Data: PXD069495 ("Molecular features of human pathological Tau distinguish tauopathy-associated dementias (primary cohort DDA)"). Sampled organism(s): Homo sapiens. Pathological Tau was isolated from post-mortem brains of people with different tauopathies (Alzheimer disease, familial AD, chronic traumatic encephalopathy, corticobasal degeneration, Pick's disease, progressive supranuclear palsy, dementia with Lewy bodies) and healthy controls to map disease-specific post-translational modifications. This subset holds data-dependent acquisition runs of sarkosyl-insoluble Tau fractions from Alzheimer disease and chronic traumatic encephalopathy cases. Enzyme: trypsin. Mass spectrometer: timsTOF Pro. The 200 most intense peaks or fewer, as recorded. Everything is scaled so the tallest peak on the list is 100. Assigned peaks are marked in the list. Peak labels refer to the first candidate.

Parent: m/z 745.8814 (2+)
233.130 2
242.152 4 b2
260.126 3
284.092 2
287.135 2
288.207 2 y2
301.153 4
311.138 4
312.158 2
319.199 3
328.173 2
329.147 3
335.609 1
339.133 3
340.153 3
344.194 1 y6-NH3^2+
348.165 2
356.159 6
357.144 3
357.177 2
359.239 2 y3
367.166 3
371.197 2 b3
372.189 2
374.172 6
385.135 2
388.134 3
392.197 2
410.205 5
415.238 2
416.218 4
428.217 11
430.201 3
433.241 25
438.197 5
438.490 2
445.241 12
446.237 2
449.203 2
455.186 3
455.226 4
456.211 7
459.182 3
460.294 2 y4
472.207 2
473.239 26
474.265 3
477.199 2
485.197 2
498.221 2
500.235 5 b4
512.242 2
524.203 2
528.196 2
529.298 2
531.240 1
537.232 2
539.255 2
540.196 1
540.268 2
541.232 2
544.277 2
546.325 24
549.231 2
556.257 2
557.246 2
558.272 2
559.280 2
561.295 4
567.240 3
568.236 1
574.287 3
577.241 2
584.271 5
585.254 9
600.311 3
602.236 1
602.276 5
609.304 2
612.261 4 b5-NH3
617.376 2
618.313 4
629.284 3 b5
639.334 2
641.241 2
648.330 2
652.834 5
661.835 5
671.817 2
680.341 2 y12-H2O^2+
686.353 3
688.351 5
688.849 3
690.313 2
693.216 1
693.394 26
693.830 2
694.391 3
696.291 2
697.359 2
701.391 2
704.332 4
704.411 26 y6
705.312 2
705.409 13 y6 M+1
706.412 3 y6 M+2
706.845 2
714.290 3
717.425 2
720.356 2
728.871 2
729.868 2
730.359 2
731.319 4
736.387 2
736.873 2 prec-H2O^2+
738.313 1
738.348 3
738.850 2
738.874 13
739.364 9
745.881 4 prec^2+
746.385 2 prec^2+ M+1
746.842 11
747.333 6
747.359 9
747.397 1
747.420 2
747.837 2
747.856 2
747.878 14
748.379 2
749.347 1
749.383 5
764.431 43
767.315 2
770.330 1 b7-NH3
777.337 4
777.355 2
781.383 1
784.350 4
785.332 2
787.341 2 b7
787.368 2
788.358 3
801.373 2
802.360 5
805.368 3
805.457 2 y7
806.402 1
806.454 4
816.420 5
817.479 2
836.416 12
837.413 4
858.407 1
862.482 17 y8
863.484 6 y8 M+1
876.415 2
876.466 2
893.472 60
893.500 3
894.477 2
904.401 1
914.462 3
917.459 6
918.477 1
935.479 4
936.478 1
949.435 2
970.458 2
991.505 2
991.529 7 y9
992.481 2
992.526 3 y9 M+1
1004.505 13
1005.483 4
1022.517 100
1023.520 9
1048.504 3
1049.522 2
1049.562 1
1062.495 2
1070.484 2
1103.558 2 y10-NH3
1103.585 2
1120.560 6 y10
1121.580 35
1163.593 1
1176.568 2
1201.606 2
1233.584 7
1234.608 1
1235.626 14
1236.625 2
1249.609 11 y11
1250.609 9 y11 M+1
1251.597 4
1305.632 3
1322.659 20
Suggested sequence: LQEEEGTPFTAIR
Assignment confidence: 90%
Elemental formula: C65H103N17O23 | Precursor error: +4.7 ppm | Intensity explained: 14% | Backbone bonds with an ion: 9 of 12 | Protein match: Cyclin-dependent kinase 14 (CDK14, O94921) | Position in protein: 168-180 | Organism: Homo sapiens | Residues whose order the peaks leave open: L1-Q2, P8-F9, I12-R13